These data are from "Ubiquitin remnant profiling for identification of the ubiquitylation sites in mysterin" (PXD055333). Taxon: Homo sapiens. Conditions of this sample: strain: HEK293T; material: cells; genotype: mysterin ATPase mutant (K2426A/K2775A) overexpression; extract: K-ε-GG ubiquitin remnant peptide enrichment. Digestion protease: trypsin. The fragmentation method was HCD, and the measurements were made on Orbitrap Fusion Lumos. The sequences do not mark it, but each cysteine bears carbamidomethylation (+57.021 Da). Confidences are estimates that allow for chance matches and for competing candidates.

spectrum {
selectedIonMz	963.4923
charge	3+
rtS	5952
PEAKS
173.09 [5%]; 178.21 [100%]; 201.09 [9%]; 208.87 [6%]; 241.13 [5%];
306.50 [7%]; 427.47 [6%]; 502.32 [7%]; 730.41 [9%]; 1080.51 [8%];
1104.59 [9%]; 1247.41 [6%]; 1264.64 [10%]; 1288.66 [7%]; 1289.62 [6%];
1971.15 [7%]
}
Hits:
  EALPTWDK(+114.04)QIQSLCFQVNNLLEK [uncertain]
Peak identities:
| m/z | ion |
|---|---|
| 173.09 | a2 |
| 201.09 | b2 |
| 502.32 | y4 |
| 730.41 | y6 |
| 1104.59 | y9 |
| 1264.64 | y10 |